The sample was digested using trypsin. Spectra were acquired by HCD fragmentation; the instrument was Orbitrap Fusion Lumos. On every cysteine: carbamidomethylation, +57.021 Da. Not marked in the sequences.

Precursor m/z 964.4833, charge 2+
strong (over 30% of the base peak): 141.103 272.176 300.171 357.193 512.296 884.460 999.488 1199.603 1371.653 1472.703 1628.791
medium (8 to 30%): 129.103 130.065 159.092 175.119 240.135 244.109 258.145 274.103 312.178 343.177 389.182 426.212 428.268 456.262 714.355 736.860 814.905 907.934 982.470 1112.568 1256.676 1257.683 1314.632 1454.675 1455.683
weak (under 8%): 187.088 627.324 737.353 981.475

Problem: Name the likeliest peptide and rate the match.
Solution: {"IWGVTGDSLN[Deamidated]GLSDSLHR": "very high"}

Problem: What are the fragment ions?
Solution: 884.460 -> y8, 999.488 -> y9, 357.193 -> b3, 1472.703 -> y14, 1371.653 -> y13, 300.171 -> b2, 1199.603 -> y11, 512.296 -> y4, 1628.791 -> y16, 272.176 -> a2, 175.119 -> y1, 1112.568 -> y10, 714.355 -> y6, 428.268 -> a4, 240.135 -> int GVT-H2O, 244.109 -> int WG, 1314.632 -> y12, 159.092 -> imm W, 312.178 -> y2, 907.934 -> y17(2+), 982.470 -> y9-NH3, 456.262 -> b4, 343.177 -> int WGV, 1455.683 -> y14-NH3, 258.145 -> int GVT, 814.905 -> y16(2+), 274.103 -> int TGD, 736.860 -> y14(2+), 627.324 -> y5, 981.475 -> y9-H2O